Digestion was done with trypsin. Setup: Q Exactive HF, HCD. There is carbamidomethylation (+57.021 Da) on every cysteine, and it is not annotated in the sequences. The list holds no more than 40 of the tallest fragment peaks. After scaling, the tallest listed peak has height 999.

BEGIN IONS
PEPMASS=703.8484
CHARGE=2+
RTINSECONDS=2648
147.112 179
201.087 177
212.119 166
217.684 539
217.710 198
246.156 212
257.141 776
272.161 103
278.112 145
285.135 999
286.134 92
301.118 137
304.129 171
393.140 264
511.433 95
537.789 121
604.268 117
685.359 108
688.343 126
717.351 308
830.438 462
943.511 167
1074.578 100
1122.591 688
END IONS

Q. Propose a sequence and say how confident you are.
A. YNDALIINEDAR
Certainty: confident, 99%

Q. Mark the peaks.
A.
830.438 y7
717.351 y6
393.140 b3
246.156 y2
943.511 y8
278.112 b2
604.268 y5

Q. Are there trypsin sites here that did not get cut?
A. It has none.

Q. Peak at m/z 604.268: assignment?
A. m/z 604.268 is labelled y5, which refers to the last 5 residues (NEDAR), charge 1+.